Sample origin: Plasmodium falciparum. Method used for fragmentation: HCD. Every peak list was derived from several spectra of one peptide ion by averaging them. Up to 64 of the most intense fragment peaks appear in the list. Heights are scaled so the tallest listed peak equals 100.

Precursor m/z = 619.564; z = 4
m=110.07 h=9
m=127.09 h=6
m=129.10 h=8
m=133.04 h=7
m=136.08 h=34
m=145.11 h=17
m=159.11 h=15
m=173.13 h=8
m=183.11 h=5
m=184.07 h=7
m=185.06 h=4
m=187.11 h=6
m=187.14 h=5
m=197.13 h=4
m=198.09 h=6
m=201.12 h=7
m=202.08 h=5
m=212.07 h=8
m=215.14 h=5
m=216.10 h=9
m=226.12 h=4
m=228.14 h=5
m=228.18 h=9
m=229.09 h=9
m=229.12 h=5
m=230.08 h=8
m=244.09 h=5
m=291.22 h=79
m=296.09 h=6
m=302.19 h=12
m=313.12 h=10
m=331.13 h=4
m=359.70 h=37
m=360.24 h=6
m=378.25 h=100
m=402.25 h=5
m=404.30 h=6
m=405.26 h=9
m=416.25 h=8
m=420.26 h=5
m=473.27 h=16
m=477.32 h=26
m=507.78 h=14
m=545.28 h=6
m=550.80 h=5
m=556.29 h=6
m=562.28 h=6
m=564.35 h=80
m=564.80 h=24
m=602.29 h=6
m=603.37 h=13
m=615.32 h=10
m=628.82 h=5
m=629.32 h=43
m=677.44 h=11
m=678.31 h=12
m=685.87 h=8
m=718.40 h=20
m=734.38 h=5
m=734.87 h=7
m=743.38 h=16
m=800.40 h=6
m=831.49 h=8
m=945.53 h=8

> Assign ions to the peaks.
y1 291.22, y2 378.25, y3 477.32, y4 564.35, y5 677.44, b3 603.37, b3++ 302.19, b4 718.40, b4++ 359.70, b5 831.49, b5++ 416.25, b6 945.53, b6++ 473.27, b9++ 678.31, y2-H2O 360.24, b7-H3PO4++ 507.78, b8-H3PO4++ 564.80, b9-H3PO4++ 629.32, b10-H3PO4++ 685.87, b11-H3PO4++ 743.38, b12-H3PO4++ 800.40, internal SV-CO 159.11, internal LS-CO 173.13, internal LS-H2O 183.11, internal SV 187.11, internal TL-CO 187.14, internal TL-H2O 197.13, internal NT-H2O 198.09, internal LS 201.12, internal DN-CO 202.08, internal TL 215.14, internal NT 216.10, internal LN 228.14, internal DL 229.12, internal DN 230.08, internal NE 244.09, internal DNT-H2O 313.12, internal DNT 331.13, intact tag 145.11

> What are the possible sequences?
[+144.1021]-K[+144.1021]ADDLNS[+79.9663]NELDNTLSVSK[+144.1021]
P(correct): 99%

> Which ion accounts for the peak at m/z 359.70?
mz=359.70; ion=b4++; description=the first 4 residues (KADD), charge 2+

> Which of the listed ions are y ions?
y1, y2, y3, y4 and y5.

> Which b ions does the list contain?
b3, b4, b5, b6 and b9.